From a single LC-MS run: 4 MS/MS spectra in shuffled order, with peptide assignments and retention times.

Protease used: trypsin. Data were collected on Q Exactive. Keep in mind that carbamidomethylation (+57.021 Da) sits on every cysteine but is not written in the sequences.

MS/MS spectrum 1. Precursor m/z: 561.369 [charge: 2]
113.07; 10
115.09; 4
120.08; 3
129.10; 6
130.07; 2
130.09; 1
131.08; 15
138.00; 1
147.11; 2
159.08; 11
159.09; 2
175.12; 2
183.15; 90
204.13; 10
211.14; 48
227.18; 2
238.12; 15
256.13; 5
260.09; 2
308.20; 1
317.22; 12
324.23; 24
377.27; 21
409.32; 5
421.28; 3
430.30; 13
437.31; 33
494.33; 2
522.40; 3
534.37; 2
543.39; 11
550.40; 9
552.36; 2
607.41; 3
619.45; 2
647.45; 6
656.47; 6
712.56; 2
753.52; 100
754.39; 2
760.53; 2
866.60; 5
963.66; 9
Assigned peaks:
- 147.11: y1 +K
- 204.13: y2 +G
- 317.22: y3 +L
- 430.30: y4 +L
- 543.39: y5 +I
- 656.47: y6 +L
- 753.52: y7 +P
- 377.27: y7++
- 866.60: y8 +L
- 963.66: y9 +P
- 159.08: b2 +GT
- 256.13: b3 +P
- 129.10: y1-H2O
- 130.09: y1-NH3
- 238.12: b3-H2O
- 131.08: a2
- 552.36: parent-H2O++
- 183.15: int PL-CO
- 211.14: int PL
- 227.18: int LI
- 308.20: int PLP
- 324.23: int LPL
- 421.28: int PLPL
- 437.31: int LPLI
- 534.37: int PLPLI
- 550.40: int PLILL
- 647.45: int PLPLIL
Top candidate: GTPLPLILLGK [99%]
Eluted at 166.9 min

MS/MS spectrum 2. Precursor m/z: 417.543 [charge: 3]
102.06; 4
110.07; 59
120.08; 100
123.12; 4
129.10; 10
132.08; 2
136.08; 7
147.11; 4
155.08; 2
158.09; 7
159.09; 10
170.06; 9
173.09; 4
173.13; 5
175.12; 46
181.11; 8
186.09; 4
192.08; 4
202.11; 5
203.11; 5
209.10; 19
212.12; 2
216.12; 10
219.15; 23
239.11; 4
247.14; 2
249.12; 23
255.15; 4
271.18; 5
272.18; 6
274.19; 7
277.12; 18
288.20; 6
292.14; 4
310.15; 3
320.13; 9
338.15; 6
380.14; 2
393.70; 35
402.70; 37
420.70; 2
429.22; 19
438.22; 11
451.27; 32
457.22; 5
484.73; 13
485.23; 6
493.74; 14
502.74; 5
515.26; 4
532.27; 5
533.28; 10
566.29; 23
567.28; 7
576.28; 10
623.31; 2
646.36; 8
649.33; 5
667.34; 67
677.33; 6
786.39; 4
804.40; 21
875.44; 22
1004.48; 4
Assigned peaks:
- 175.12: y1 +R
- 288.20: y2 +I
- 451.27: y3 +Y
- 566.29: y4 +D
- 667.34: y5 +T
- 804.40: y6 +H
- 402.70: y6++
- 875.44: y7 +A
- 438.22: y7++
- 1004.48: y8 +E
- 502.74: y8++
- 576.28: y9++ +F
- 247.14: b2 +VF
- 158.09: y1-NH3
- 271.18: y2-NH3
- 649.33: y5-H2O
- 786.39: y6-H2O
- 393.70: y6-H2O++
- 493.74: y8-H2O++
- 429.22: b4-H2O
- 219.15: a2
- 181.11: int AH-CO
- 209.10: int AH
- 239.11: int HT
- 249.12: int FE-CO
- 277.12: int FE
- 292.14: int AHT-H2O
- 310.15: int AHT
- 320.13: int EAH-H2O
- 338.15: int EAH
- 380.14: int TDY
- 102.06: imm E
- 110.07: imm H
- 120.08: imm F
- 136.08: imm Y
Top candidate: VFEAHTDYIR [99%]
Eluted at 60.5 min

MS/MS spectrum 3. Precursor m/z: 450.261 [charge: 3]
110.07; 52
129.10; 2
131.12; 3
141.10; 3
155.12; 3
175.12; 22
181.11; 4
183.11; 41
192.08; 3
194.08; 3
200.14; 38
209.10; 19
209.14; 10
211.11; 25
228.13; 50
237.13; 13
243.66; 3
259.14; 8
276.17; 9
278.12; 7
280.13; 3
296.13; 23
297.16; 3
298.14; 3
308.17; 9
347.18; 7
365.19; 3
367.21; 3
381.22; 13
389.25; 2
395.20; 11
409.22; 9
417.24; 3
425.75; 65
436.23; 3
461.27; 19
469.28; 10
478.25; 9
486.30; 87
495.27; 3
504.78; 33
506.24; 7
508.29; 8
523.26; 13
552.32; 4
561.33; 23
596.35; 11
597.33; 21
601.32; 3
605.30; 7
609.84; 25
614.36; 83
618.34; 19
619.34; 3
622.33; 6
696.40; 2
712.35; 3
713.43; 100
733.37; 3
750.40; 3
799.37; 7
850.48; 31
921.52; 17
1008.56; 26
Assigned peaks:
- 175.12: y1 +R
- 276.17: y2 +T
- 389.25: y3 +I
- 486.30: y4 +P
- 243.66: y4++
- 614.36: y5 +Q
- 713.43: y6 +V
- 850.48: y7 +H
- 425.75: y7++
- 921.52: y8 +A
- 461.27: y8++
- 1008.56: y9 +S
- 504.78: y9++
- 561.33: y10++ +L
- 618.34: y11++ +N
- 228.13: b2 +LN
- 259.14: y2-NH3
- 469.28: y4-NH3
- 596.35: y5-H2O
- 597.33: y5-NH3
- 696.40: y6-NH3
- 417.24: y7-NH3++
- 552.32: y10-H2O++
- 609.84: y11-NH3++
- 211.11: b2-NH3
- 200.14: a2
- 181.11: int AH-CO
- 209.10: int AH
- 209.14: int HV-CO
- 237.13: int HV
- 278.12: int SAH-H2O
- 296.13: int SAH
- 308.17: int AHV
- 365.19: int HVQ
- 395.20: int SAHV
- 409.22: int LSAH
- 436.23: int AHVQ
- 110.07: imm H
Top candidate: LNLSAHVQPITR [99%]
Eluted at 75.5 min

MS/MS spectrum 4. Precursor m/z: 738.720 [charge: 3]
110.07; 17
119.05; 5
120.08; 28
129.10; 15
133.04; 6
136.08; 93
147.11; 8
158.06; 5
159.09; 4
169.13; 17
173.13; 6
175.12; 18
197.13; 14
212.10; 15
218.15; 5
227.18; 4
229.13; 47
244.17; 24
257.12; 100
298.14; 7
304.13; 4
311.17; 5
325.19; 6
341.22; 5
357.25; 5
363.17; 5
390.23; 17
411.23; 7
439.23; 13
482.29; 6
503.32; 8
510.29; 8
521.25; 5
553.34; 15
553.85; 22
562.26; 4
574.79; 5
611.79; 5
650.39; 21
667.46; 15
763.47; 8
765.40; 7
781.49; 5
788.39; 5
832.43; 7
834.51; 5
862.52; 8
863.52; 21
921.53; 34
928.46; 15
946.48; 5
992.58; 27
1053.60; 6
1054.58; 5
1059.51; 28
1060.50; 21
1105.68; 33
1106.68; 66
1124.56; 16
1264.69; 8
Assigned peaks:
- 147.11: y1 +K
- 218.15: y2 +A
- 390.23: y4 +TA
- 503.32: y5 +L
- 650.39: y6 +F
- 763.47: y7 +L
- 834.51: y8 +A
- 921.53: y9 +S
- 992.58: y10 +A
- 197.13: b2 +VP
- 510.29: b5 +EAL
- 1059.51: b11
- 129.10: y1-H2O
- 169.13: a2
- 482.29: a5
- 298.14: int PEA
- 411.23: int PEAL
- 120.08: imm F
- 136.08: imm Y
Top candidate: VPEALYGGTGNYASALFLTAAK [99%]
Eluted at 174.3 min